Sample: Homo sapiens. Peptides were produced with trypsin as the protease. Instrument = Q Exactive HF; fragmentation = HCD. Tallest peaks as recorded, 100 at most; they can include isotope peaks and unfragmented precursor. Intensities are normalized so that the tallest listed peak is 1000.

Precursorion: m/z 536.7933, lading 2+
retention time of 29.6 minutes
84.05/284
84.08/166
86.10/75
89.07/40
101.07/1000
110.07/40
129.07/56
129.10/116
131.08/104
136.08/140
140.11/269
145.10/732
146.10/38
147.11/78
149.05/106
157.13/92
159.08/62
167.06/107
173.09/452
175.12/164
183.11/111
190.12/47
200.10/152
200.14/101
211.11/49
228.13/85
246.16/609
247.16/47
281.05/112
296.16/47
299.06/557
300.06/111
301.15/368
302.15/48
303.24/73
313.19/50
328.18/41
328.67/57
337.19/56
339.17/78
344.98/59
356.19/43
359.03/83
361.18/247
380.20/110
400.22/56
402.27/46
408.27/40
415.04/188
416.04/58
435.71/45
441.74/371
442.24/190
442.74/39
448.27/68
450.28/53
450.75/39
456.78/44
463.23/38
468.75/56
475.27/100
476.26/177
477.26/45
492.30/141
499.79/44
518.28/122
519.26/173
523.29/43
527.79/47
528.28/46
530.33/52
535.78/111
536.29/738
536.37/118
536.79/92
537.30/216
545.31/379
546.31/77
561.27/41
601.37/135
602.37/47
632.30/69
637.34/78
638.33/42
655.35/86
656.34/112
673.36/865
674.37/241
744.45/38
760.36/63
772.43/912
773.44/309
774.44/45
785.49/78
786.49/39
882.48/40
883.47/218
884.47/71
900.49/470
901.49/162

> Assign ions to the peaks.
175.12 = y1 +R; 246.16 = y2 +A; 361.18 = y3 +D; 545.31 = y4 +K(+56.03); 673.36 = y5 +Q; 337.19 = y5(2+); 772.43 = y6 +V; 900.49 = y7 +Q; 450.75 = y7(2+); 173.09 = b2 +TA; 301.15 = b3 +Q; 400.22 = b4 +V; 528.28 = b5 +Q; 655.35 = y5-18; 656.34 = y5-17; 328.18 = y5-18(2+); 328.67 = y5-17(2+); 882.48 = y7-18; 883.47 = y7-17; 441.74 = y7-18(2+); 145.10 = a2; 527.79 = p-18(2+); 200.10 = AQ internal; 200.14 = QV-28 internal; 228.13 = QV internal; 313.19 = QK(+56.03) internal; 356.19 = QVQ internal; 84.05 = immonium Q-17; 101.07 = immonium Q; 146.10 = a2+i; 247.16 = y2+i; 302.15 = b3+i; 442.24 = y7-18(2+)+i; 442.74 = y7-18(2+)+2i; 546.31 = y4+i; 674.37 = y5+i; 773.44 = y6+i; 774.44 = y6+2i; 884.47 = y7-17+i; 901.49 = y7+i

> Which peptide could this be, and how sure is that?
  TAQVQK(+56.03)DAR (confidence 90%)

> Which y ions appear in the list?
y1, y2, y3, y4, y5, y6 and y7.

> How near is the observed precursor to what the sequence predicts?
The calculated m/z is 536.7909, so the error is +4.4 ppm.